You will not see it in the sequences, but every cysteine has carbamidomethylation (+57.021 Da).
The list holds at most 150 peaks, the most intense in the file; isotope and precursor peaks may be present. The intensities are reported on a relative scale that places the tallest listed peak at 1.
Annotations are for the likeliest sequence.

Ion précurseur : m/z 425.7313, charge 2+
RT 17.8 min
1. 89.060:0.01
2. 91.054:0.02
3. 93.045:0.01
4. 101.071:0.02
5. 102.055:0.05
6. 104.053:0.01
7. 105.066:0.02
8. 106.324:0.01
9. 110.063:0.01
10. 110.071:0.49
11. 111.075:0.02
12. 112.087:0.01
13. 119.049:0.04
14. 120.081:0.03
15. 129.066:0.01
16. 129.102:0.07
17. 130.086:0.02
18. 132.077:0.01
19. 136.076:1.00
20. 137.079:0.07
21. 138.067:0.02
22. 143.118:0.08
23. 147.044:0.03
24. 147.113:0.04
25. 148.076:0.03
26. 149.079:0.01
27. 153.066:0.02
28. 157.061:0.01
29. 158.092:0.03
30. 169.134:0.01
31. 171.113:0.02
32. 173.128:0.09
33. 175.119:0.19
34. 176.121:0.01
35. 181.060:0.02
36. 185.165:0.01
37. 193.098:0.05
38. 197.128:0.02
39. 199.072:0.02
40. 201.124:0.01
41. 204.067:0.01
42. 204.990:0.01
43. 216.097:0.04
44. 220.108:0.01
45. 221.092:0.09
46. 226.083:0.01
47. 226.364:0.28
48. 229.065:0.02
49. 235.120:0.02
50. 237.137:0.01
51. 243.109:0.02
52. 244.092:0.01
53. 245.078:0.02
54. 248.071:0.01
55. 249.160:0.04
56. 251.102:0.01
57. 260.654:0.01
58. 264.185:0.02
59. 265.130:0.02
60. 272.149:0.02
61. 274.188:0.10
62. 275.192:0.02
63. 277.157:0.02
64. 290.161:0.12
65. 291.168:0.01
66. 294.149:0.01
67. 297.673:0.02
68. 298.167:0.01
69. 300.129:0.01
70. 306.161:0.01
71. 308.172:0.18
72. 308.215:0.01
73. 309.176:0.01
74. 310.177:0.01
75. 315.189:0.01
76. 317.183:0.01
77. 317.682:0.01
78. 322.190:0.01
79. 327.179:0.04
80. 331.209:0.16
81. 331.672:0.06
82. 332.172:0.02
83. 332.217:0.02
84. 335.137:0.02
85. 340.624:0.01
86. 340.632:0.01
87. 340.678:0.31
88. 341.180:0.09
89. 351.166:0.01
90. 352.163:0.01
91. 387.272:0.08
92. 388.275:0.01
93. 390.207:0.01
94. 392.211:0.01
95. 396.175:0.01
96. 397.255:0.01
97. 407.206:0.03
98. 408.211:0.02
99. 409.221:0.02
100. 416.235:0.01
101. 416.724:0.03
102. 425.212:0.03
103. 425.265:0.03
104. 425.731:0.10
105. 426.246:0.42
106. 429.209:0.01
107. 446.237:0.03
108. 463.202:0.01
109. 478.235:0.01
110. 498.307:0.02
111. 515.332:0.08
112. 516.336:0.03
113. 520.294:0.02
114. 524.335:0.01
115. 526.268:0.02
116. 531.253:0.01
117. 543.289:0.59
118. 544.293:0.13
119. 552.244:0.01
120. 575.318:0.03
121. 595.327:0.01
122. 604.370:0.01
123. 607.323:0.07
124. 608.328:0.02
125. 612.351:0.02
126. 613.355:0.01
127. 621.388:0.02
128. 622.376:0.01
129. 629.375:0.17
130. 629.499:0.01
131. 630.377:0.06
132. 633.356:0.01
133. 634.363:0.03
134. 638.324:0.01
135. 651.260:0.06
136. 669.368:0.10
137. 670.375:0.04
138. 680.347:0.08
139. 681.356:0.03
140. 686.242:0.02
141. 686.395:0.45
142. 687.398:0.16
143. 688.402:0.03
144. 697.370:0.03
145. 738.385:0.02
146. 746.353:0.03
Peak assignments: 175.12 -> y(1), 274.19 -> y(2), 331.21 -> y(3), 446.24 -> y(4), 543.29 -> y(5), 272.15 -> y(5)++, 680.35 -> y(6), 340.68 -> y(6)++, 171.11 -> b(2), 308.17 -> b(3), 158.09 -> y(1)-NH3, 429.21 -> y(4)-NH3, 526.27 -> y(5)-NH3, 331.67 -> y(6)-H2O++, 290.16 -> b(3)-H2O, 143.12 -> a(2), 416.72 -> precursor-H2O++, 425.73 -> precursor++, 110.07 -> imm. H, 112.09 -> imm. R-NH3, 111.08 -> imm. H iso1, 176.12 -> y(1) iso1, 275.19 -> y(2) iso1, 291.17 -> b(3)-H2O iso1, 309.18 -> b(3) iso1, 332.17 -> y(6)-H2O++ iso1, 341.18 -> y(6)++ iso1, 544.29 -> y(5) iso1, 681.36 -> y(6) iso1
Best hit: AVHPDGVR (very high)
PTMs: none
Intensity explained: 37%
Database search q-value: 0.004
Organism: Homo sapiens
Neutral mass: 849.448 Da
Cleavage: one end was not made by the enzyme
Residues whose order the peaks leave open: A1-V2

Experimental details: The sample was sourced from Homo sapiens. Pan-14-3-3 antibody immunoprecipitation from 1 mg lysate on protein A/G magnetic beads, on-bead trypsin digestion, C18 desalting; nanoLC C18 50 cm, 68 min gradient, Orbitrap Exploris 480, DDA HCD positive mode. Sample conditions: strain: MCF7; material: cells; extract: pan-14-3-3 immunoprecipitation. Digestion of the proteins employed trypsin. Fragmentation by HCD; spectra measured on Orbitrap Exploris 480.